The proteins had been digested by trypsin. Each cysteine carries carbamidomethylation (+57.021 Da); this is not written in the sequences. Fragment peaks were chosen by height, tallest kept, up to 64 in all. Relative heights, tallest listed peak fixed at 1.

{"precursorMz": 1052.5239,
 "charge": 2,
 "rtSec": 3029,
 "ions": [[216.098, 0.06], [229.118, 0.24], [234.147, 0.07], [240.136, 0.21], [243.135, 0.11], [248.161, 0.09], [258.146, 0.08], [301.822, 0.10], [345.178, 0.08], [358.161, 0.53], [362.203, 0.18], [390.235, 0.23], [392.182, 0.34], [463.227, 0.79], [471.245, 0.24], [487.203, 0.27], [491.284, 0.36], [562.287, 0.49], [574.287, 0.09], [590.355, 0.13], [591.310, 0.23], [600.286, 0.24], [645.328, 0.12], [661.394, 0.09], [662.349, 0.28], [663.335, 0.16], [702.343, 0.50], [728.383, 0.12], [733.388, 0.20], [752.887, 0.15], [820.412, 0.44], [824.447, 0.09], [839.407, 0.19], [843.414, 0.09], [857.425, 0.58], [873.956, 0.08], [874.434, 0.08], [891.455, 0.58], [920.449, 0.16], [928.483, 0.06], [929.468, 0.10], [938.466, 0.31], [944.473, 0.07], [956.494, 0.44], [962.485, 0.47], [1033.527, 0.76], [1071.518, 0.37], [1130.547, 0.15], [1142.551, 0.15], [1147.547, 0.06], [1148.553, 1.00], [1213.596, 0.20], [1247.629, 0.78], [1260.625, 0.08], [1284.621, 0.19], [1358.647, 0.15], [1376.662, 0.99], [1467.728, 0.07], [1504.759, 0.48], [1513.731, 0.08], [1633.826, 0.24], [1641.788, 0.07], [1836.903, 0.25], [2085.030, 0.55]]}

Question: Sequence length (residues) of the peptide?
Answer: Peptide length = 20 residues.

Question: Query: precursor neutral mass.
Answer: That works out to 2103.033 Da: (m/z − 1.00728) × 2.

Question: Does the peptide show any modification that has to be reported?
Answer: No.

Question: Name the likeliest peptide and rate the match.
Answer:
1. IDELEKEVDAAASAAQTNTK | secure, 99%

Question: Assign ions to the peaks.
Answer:
* 216.098 = int(TN)
* 229.118 = b2
* 240.136 = int(EK-H2O)
* 243.135 = int(EL)
* 248.161 = y2
* 258.146 = int(EK)
* 345.178 = y3-NH3
* 358.161 = b3
* 362.203 = y3
* 471.245 = b4
* 487.203 = int(DELE)
* 574.287 = y5-NH3
* 591.310 = y5
* 600.286 = b5
* 645.328 = y6-NH3
* 662.349 = y6
* 728.383 = b6
* 733.388 = y7
* 752.887 = y15++
* 820.412 = y8
* 839.407 = b7-H2O
* 857.425 = b7
* 873.956 = y17++
* 874.434 = y9-NH3
* 891.455 = y9
* 929.468 = y18-H2O++
* 938.466 = y18++
* 944.473 = y10-H2O
* 956.494 = b8
* 962.485 = y10
* 1033.527 = y11
* 1071.518 = b9
* 1130.547 = y12-H2O
* 1142.551 = b10
* 1148.553 = y12
* 1213.596 = b11
* 1247.629 = y13
* 1284.621 = b12
* 1358.647 = y14-H2O
* 1376.662 = y14
* 1504.759 = y15
* 1513.731 = b15
* 1633.826 = y16
* 1641.788 = b16

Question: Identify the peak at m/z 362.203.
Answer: The peak at m/z 362.203 comes from y3, that is, the last 3 residues (NTK), charge 1+.

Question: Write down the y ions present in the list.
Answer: y2, y3, y5, y6, y7, y8, y9, y10, y11, y12, y13, y14, y15, y16, y17 and y18.